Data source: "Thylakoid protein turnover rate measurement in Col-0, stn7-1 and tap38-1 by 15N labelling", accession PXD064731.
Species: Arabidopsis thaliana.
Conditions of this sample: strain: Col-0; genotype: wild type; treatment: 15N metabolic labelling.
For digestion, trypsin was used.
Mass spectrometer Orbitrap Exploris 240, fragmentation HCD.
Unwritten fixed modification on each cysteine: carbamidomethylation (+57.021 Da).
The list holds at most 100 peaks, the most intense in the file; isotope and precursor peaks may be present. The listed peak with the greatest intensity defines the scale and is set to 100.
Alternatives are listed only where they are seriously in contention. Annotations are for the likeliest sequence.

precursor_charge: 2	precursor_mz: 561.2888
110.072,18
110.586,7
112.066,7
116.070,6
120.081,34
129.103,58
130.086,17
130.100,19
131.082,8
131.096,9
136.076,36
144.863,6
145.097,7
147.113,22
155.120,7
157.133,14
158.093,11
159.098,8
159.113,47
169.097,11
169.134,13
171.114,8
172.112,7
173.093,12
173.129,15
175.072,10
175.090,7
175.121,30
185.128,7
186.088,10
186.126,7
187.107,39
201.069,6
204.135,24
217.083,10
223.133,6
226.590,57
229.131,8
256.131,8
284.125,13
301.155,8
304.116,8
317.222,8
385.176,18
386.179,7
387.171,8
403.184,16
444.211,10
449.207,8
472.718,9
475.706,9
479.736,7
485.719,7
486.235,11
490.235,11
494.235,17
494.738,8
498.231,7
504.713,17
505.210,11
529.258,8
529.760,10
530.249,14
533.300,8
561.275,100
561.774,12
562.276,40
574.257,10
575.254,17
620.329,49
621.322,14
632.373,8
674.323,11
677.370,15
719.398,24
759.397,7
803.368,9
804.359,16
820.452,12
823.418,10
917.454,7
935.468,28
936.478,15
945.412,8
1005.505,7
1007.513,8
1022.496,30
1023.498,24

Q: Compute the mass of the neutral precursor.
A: With 1.00728 as the proton mass, (m/z − 1.00728) × 2 = 1120.563 Da.

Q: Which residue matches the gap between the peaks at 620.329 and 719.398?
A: The two peaks differ by 99.069; this matches valine (V), residue mass 99.068.

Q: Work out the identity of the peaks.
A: 129.103 -> y1-H2O, 130.086 -> y1-NH3, 147.113 -> y1, 159.113 -> a2, 169.097 -> b2-H2O, 186.126 -> y2-H2O, 187.107 -> b2, 204.135 -> y2, 284.125 -> b3-H2O, 304.116 -> int(SDT), 317.222 -> y3, 385.176 -> b4-H2O, 386.179 -> b4-H2O 13C, 403.184 -> b4, 533.300 -> y5, 620.329 -> y6, 719.398 -> y7, 820.452 -> y8, 917.454 -> y9-H2O, 935.468 -> y9, 936.478 -> y9 13C, 1022.496 -> y10, 1023.498 -> y10 13C

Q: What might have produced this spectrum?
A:
1. VSDTVSSEIGK: 99%

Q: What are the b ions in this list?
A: b2 and b4.